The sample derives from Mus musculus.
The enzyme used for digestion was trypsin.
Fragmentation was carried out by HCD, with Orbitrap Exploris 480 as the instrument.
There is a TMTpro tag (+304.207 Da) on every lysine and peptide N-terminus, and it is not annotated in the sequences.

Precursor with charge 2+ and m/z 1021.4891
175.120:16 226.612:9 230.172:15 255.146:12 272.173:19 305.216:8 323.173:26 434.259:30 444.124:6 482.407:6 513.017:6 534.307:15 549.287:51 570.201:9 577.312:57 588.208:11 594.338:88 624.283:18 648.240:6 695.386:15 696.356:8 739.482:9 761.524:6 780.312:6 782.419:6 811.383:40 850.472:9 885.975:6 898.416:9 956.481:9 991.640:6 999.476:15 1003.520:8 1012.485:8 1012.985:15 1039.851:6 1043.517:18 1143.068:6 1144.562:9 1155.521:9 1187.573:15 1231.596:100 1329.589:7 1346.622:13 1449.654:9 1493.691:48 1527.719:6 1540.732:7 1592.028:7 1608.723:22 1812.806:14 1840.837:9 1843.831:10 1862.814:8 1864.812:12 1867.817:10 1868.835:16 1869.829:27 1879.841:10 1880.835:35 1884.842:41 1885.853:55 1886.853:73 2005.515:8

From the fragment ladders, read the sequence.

The precursor sits at m/z 1021.4891 with charge 2+, so the neutral mass is 2040.964 Da.

y series, reading in from the C-terminus, initial value water plus a proton (19.018):
y1 175.120: +156.102 = R
y2 272.173: +97.053 = P
y? 594.338: +322.165 = an unassigned stretch
y? 695.386: +101.048 = T
y? 782.419: +87.033 = S
y? 956.481: +174.062 = a gap that may be A + C, or S + S (this step gives no order)
y? 1043.517: +87.036 = S
y? 1144.562: +101.045 = T
y? 1231.596: +87.034 = S
y? 1346.622: +115.026 = D
y? 1493.691: +147.069 = F
y? 1608.723: +115.032 = D
Going from the last y ion to the whole peptide (MH+): 433.25 = E with the terminal +304.21

b ions: N-terminus first, starting mass one proton (1.007):
b1 434.259: +433.252 = E with the terminal +304.21
b2 549.287: +115.028 = D
b3 696.356: +147.069 = F
b4 811.383: +115.027 = D
b5 898.416: +87.033 = S

The steps fix EDFDSTS[174.062 Da]ST[322.165 Da]PR, where a mass stands for residues that they leave open.

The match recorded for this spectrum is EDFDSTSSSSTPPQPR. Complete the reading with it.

- SS: calculated 174.064, observed 174.062
- PPQ: calculated 322.164, observed 322.165
Its calculated mass is 2040.956 Da, and the precursor gives 2040.964.

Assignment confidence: high, 99%
Peaks accounted for: y1 = 175.120, y2-17 = 255.146, y2 = 272.173, cleaved tag = 305.216, int. PPQ = 323.173, b1 = 434.259, b2 = 549.287, y5-17 = 577.312, y5 = 594.338, y6 = 695.386, b3 = 696.356, y7 = 782.419, b4 = 811.383, b5 = 898.416, y9 = 956.481, precursor-18(2+) = 1012.485, precursor-17(2+) = 1012.985, y10 = 1043.517, y11 = 1144.562, b8-18 = 1155.521, y12 = 1231.596, b10-18 = 1329.589, y13 = 1346.622, y14 = 1493.691, y15 = 1608.723